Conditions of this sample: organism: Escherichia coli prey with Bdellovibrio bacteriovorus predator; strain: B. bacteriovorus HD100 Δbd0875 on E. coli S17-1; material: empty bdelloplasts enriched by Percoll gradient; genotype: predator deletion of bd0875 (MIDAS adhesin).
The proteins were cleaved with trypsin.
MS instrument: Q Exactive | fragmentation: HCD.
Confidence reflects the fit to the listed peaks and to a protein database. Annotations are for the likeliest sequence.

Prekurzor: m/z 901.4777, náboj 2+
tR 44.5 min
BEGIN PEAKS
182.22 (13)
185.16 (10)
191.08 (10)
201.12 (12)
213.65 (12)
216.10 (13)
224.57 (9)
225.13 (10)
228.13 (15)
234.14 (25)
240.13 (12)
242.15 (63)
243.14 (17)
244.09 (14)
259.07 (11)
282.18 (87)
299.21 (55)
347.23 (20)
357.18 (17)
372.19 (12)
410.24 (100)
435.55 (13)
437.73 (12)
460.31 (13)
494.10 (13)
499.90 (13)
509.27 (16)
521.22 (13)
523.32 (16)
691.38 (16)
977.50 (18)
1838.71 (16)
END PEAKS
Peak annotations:
  234.14 y2
  347.23 y3
  460.31 y4
  691.38 y6
  977.50 y9
  282.18 b3
  410.24 b4
  523.32 b5
  201.12 IS internal
  216.10 SQ internal
  242.15 LQ internal
Suggested sequence: (+26.02)-AALQISQSGQTC(+57.02)ALLSK - 0.90
Explained intensity: 55%